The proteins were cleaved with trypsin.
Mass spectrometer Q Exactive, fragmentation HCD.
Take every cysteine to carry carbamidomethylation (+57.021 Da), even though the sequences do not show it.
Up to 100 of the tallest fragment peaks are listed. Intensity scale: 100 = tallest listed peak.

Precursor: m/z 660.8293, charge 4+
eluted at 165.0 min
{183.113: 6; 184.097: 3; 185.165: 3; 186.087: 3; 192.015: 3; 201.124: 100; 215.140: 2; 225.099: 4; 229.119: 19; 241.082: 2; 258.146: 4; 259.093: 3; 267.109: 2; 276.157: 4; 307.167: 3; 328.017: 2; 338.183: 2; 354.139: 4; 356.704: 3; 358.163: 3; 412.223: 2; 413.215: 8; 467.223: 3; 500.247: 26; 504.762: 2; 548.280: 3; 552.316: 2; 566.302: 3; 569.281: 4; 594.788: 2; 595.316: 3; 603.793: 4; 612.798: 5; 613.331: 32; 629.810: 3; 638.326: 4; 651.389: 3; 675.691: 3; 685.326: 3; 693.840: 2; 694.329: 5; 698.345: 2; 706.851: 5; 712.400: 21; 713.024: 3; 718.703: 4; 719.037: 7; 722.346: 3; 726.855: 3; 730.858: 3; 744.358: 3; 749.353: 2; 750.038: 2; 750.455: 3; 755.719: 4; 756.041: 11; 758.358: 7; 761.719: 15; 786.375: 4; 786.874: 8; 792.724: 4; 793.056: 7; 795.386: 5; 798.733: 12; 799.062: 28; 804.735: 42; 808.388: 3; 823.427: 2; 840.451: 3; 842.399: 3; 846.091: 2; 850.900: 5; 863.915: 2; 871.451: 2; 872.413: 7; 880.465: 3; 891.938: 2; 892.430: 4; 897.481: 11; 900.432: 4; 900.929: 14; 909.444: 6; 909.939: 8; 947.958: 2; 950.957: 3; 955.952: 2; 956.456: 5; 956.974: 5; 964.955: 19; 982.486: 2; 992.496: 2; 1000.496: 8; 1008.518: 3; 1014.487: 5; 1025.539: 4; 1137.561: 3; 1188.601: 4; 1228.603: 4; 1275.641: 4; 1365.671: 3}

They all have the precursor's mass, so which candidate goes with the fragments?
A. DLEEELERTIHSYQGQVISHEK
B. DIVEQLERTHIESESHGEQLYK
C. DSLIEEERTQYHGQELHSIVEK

Option A, DLEEELERTIHSYQGQVISHEK. b and y ions matched: 28 for A, 2 for B and 5 for C.

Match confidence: 0.99
Labelled peaks: 201.124 is a2 | 804.735 is y20^3 | 613.331 is y5 | 500.247 is y4 | 712.400 is y6 | 229.119 is b2 | 964.955 is b16^2 | 761.719 is y19^3 | 900.929 is b15^2 | 897.481 is y8 | 413.215 is y3 | 872.413 is b14^2 | 719.037 is y18^3 M+1 | 1014.487 is b8 | 956.456 is b16-H2O^2 M+1 | 706.851 is y12^2 | 225.099 is int(HS) | 276.157 is y2 | 1025.539 is y9 | 1275.641 is y11 | 638.326 is y11^2 | 1228.603 is b10 | 718.703 is y18^3 | 258.146 is y2-H2O | 1188.601 is y10 | 354.139 is int(SHE) | 307.167 is y5^2 | 1008.518 is y9-NH3 | 186.087 is int(QG) | 358.163 is b3 | 467.223 is int(ISHE) | 595.316 is y5-H2O | 259.093 is int(EE) | 675.691 is y17^3 | 880.465 is y8-NH3 | 356.704 is y6^2 | 726.855 is b12^2 | 1365.671 is b11 | 840.451 is y7 | 629.810 is y11-NH3^2 | 808.388 is b13^2 | 215.140 is int(TI) | 823.427 is y7-NH3 | 955.952 is b16-H2O^2 | 504.762 is y9-NH3^2 | 241.082 is int(EE-H2O) | 267.109 is int(HE) | 338.183 is int(IHS) | 412.223 is y7-NH3^2 | 698.345 is y12-NH3^2